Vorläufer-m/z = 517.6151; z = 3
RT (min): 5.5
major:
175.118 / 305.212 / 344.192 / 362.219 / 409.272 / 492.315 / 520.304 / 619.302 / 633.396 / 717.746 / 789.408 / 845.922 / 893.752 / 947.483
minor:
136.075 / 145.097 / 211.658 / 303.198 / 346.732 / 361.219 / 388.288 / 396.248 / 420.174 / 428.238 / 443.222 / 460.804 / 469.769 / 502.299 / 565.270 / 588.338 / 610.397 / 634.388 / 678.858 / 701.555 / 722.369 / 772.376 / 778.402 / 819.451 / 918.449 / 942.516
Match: (tmtpro)-SQLEGLEESVR - near certain, 99%
Modified residues: a TMTpro tag on the N-terminus; Calculated mass: 1549.8272 Da; Matched intensity: 36%; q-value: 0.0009; Organism: Homo sapiens; Neutral mass: 1549.823 Da
Peaks accounted for: 175.118 (y1), 305.212 (intact tag), 344.192 (y3-NH3), 361.219 (y3), 520.304 (b2), 619.302 (y5), 772.376 (y7-NH3), 789.408 (y7), 819.451 (b5), 918.449 (y8)

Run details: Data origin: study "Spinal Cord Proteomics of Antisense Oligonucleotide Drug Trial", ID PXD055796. Species sampled: Homo sapiens. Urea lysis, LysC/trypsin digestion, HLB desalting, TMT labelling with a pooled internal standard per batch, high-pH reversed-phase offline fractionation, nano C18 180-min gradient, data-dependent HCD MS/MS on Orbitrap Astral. Recorded for this sample: run type: fraction series; material: spinal cord tissue; extract: high-pH reversed-phase peptide fraction; fraction: 43. Digestion enzyme: trypsin. Instrument: Orbitrap Astral, HCD.